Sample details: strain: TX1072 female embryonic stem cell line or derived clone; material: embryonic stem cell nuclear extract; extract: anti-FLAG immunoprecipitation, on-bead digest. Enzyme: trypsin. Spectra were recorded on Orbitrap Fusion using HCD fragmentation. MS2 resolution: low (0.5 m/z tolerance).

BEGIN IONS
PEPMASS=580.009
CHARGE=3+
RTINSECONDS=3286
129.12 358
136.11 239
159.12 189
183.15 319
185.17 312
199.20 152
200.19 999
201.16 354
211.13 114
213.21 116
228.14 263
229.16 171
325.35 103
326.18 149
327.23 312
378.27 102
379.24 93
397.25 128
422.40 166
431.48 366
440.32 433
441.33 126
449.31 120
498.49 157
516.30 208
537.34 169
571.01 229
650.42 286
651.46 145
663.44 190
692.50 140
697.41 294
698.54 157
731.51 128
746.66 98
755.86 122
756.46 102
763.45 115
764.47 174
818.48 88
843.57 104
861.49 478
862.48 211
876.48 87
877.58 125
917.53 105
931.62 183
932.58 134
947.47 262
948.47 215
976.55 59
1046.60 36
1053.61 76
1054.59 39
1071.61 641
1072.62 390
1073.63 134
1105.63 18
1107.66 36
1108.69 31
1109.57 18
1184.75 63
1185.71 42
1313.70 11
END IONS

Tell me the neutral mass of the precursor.
1737.005 Da, the result of (m/z minus 1.00728) times 3.

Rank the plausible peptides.
1) NLPTKIPLPTTLASGSK (confidence 0.99)

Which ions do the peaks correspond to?
129.12  y1-H2O
200.19  a2
211.13  b2-NH3
228.14  b2
325.35  b3 or b6-H2O(2+)
378.27  y4
422.40  y9-H2O(2+)
431.48  y9(2+)
449.31  y5
537.34  b5-NH3
650.42  b6-NH3
651.46  b6-NH3 13C
663.44  y7
755.86  y15(2+)
764.47  y8 or b7
861.49  y9
862.48  y9 13C
877.58  b8
1053.61  y11-H2O
1071.61  y11
1072.62  y11 13C
1184.75  y12
1185.71  y12 13C